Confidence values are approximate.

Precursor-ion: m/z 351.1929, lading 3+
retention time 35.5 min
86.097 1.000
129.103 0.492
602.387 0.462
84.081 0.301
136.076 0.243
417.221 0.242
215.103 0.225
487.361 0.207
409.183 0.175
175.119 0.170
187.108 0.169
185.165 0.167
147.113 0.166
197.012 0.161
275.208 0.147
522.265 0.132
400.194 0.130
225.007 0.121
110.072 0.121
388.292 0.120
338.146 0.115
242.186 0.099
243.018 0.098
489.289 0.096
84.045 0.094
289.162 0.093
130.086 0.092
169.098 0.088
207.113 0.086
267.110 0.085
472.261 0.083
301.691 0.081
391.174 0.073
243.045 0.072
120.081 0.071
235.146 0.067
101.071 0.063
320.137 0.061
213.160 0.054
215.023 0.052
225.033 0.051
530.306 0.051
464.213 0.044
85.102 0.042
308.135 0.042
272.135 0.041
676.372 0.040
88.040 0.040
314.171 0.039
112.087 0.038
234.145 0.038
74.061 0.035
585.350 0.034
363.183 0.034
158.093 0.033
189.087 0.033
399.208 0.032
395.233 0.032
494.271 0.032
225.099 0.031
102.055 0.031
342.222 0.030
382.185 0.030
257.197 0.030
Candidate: EHAAILQNR
Confidence: confident, 99%
Alternatives: none in contention
PTMs: none
Molecular formula: C44H74N16O14
Backbone bonds with an ion: 7 of 8
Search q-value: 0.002
Measured neutral mass: 1050.557 Da
Stretches of unproven order: E1-H2
Fragment ions: 175.119 y1 +R, 289.162 y2 +N, 417.221 y3 +Q, 530.306 y4 +L, 267.110 b2 +EH, 338.146 b3 +A, 409.183 b4 +A, 522.265 b5 +I, 158.093 y1-NH3, 272.135 y2-NH3, 399.208 y3-H2O, 400.194 y3-NH3, 320.137 b3-H2O, 391.174 b4-H2O, 102.055 a1, 494.271 a5, 84.045 Imm-E-H2O, 86.097 Imm-L/I, 101.071 Imm-Q, 110.072 Imm-H, 112.087 Imm-R-NH3

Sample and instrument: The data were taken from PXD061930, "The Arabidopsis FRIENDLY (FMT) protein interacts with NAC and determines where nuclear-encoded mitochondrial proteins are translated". The sample was prepared from Arabidopsis thaliana. Recorded for this sample: material: seedlings; time: 8 days growth, 6 h biotin labelling; medium: liquid medium; extract: streptavidin-purified biotinylated proteins, on-bead trypsin digest. Cleavage enzyme: trypsin. Instrument = Q Exactive Plus.